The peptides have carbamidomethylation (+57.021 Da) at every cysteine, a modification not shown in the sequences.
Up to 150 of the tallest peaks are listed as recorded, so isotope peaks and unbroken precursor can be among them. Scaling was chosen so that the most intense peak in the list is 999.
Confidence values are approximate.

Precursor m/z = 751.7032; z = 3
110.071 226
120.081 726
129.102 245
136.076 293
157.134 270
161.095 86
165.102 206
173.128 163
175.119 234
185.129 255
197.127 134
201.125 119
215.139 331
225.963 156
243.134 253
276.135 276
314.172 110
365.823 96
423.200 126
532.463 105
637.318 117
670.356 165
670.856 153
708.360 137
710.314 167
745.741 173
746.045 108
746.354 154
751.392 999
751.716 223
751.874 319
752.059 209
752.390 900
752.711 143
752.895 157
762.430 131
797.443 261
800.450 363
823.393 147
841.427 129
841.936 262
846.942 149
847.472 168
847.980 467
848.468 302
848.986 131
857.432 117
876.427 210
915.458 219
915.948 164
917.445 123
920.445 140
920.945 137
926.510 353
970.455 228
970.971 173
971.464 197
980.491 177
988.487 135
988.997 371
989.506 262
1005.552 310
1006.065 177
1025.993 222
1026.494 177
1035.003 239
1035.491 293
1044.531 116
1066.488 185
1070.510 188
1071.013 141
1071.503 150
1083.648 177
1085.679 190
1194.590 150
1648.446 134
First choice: IAETSIEDSIKNELSGDFER 90%
Calculated monoisotopic mass: 2252.0808 Da | Precursor error: +3.1 ppm
Matched peaks: 120.081 immonium F; 157.134 a2; 175.119 y1; 185.129 b2; 314.172 b3; 710.314 y6; 746.354 y13-H2O^2; 823.393 y7; 876.427 y15^2; 970.455 y17^2; 1025.993 y18-H2O^2; 1026.494 y18-H2O^2 iso1; 1035.003 y18^2; 1066.488 y9; 1070.510 y19^2; 1071.013 y19^2 iso1; 1194.590 y10

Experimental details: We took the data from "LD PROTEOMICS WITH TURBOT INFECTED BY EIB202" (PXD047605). Organism of origin: Scophthalmus maximus. Recorded for this sample: material: liver lipid droplets; time: 48 hours post-injection; treatment: PBS injection (control). Cleaved with trypsin. For these measurements the instrument was Q Exactive HF and fragmentation was done by HCD.